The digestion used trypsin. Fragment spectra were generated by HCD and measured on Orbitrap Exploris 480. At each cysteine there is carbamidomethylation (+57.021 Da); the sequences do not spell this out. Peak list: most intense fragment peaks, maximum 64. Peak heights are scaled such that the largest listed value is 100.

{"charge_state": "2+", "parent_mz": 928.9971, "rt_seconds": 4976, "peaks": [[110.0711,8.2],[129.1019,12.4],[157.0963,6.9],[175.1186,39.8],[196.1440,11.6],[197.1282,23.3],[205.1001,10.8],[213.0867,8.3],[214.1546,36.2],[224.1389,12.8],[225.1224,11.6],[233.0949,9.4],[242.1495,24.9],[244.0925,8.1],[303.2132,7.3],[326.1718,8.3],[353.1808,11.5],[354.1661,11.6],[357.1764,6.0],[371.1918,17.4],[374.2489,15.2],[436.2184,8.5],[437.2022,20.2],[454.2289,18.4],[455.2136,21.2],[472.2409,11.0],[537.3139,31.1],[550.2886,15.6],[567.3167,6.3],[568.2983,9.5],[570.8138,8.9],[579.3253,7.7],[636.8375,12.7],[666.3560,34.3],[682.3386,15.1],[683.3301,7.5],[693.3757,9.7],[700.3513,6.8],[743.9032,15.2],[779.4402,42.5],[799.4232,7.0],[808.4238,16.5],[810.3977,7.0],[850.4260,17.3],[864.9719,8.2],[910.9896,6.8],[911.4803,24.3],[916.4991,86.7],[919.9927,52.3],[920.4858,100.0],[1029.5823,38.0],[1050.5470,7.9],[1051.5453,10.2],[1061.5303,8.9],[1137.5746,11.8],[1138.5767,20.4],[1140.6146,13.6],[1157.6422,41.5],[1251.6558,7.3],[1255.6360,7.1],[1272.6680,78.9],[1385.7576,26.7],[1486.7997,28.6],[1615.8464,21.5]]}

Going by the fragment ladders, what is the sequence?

Precursor: m/z 928.9971; charge: 2+; neutral mass: 1855.980 Da.

y series, C-terminal end first, starting from the mass of water plus a proton (19.018):
y1 175.1186: +156.1008 = R
y2 303.2132: +128.0946 = K
y3 374.2489: +71.0357 = A
y4 537.3139: +163.0650 = Y
y5 666.3560: +129.0421 = E
y6 779.4402: +113.0842 = L/I
y7 916.4991: +137.0589 = H
y8 1029.5823: +113.0832 = L/I
y9 1157.6422: +128.0599 = Q
y10 1272.6680: +115.0258 = D
y11 1385.7576: +113.0896 = L/I
y12 1486.7997: +101.0421 = T
y13 1615.8464: +129.0467 = E
What remains between the final y ion and the whole peptide (MH+)? 241.14 = maybe L/I + Q; order not shown

b series, N-terminal end first, starting from the mass of a proton (1.007):
b2 242.1495: +241.1422 = maybe L/I + Q; order not shown
b3 371.1918: +129.0423 = E
b4 472.2409: +101.0491 = T
b6 700.3513: +228.1104 = maybe D + L/I, or E + V, or M + P; order not shown

From these steps alone: <gap 241.1422>ETLDQLHLEYAKR. Leu and Ile weigh the same, so both are written L.

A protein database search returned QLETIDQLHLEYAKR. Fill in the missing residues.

QL accounts for the 241.1422 gap (calc. 241.143).
Calculated mass 1855.979 Da; observed 1855.980 Da.

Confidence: 0.99
Assigned peaks: y(1) = 175.1186, y(2) = 303.2132, y(3) = 374.2489, y(4) = 537.3139, y(5) = 666.3560, y(6) = 779.4402, y(7) = 916.4991, y(8) = 1029.5823, y(9) = 1157.6422, y(9)++ = 579.3253, y(10) = 1272.6680, y(10)++ = 636.8375, y(11) = 1385.7576, y(11)++ = 693.3757, y(12) = 1486.7997, y(12)++ = 743.9032, y(13) = 1615.8464, y(13)++ = 808.4238, y(14)++ = 864.9719, b(2) = 242.1495, b(3) = 371.1918, b(4) = 472.2409, b(6) = 700.3513, y(9)-NH3 = 1140.6146, y(9)-NH3++ = 570.8138, y(10)-NH3 = 1255.6360, y(13)-H2O++ = 799.4232, b(2)-H2O = 224.1389, b(2)-NH3 = 225.1224, b(3)-H2O = 353.1808, b(3)-NH3 = 354.1661, b(4)-H2O = 454.2289, b(4)-NH3 = 455.2136, b(5)-H2O = 567.3167, b(5)-NH3 = 568.2983, b(6)-H2O = 682.3386, b(6)-NH3 = 683.3301, b(7)-H2O = 810.3977, b(9)-NH3 = 1061.5303, a(2) = 214.1546, p-H2O++ = 919.9927, p-NH3++ = 920.4858, internal DQ = 244.0925, internal IDQ = 357.1764, immonium H = 110.0711